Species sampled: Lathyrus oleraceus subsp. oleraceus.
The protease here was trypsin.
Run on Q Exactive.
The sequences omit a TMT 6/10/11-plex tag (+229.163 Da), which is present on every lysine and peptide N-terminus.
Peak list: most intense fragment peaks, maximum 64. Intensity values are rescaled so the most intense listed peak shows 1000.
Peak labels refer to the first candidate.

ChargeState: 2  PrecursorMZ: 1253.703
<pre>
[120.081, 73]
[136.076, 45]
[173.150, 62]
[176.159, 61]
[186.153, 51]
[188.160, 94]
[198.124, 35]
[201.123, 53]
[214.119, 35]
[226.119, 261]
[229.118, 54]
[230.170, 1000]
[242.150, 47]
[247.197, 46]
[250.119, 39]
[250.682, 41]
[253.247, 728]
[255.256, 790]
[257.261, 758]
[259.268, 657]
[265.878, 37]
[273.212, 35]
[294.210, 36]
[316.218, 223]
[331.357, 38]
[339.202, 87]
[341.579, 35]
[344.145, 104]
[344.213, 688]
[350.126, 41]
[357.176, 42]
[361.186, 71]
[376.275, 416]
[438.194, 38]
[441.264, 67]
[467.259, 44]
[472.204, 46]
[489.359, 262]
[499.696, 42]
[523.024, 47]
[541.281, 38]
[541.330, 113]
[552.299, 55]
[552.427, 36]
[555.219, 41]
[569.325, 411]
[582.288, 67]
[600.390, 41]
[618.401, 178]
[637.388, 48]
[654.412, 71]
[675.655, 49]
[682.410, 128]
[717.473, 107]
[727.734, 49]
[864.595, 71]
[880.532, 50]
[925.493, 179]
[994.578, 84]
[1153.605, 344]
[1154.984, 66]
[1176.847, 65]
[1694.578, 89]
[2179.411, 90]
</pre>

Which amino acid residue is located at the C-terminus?
Lysine, i.e. K.

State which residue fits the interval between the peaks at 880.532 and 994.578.
For a gap of 114.046, the match is asparagine (N), with residue mass 114.043.

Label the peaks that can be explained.
  376.275 y1 +K
  489.359 y2 +I
  618.401 y3 +E
  717.473 y4 +V
  880.532 y5 +Y
  994.578 y6 +N
  344.213 b1 +N
  441.264 b2 +P
  569.325 b3 +Q
  682.410 b4 +L
  925.493 b6 +QD
  1153.605 b8 +LD
  600.390 y3-18
  552.299 b3-17
  316.218 a1
  541.330 a3
  654.412 a4
  339.202 int. PQL
  344.145 int. DLD
  357.176 int. LQD
  361.186 int. FVN
  467.259 int. PQLQ
  472.204 int. QDLD
  582.288 int. PQLQD
  120.081 imm(F)
  136.076 imm(Y)
  230.170 cleaved tag

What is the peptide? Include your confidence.
NPQLQDLDIFVNYVEIK
Match probability: 99%

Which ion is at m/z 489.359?
Peak m/z 489.359 -> y2: the last 2 residues (IK), charge 1+.

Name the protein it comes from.
Provicilin (P02855, Pisum sativum), residues 90 to 106 (not unique: other genes encoding it, 4).